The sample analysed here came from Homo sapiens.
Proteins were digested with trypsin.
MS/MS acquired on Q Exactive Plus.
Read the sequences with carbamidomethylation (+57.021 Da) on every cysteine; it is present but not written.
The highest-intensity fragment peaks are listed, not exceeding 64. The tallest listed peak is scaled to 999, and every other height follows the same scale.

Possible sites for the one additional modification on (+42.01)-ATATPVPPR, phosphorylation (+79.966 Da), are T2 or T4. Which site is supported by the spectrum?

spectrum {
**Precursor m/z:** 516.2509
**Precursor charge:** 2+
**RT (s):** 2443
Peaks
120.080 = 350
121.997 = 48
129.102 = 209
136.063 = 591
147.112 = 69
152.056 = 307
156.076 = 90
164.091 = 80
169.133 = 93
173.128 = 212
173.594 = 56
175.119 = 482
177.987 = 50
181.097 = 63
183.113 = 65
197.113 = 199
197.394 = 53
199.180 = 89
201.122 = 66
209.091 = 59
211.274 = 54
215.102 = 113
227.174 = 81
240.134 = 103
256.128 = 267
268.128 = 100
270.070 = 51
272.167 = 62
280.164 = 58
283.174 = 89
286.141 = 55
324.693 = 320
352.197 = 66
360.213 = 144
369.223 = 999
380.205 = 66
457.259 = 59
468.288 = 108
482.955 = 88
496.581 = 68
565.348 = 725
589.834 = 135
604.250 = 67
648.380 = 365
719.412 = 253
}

The evidence from b2 at 215.102 and b3 at 286.141 fits T4 and not T2. Modified at T4: (+42.01)-ATAT(+79.97)PVPPR.

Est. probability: 99%
Annotated peaks:
- y1, 175.119
- y2, 272.167
- y3, 369.223
- y4, 468.288
- y5, 565.348
- y5++, 283.174
- b2, 215.102
- b3, 286.141
- y3-NH3, 352.197
- y6-H3PO4, 648.380
- y6-H3PO4++, 324.693
- y7-H3PO4, 719.412
- y7-H3PO4++, 360.213
- b3-H2O, 268.128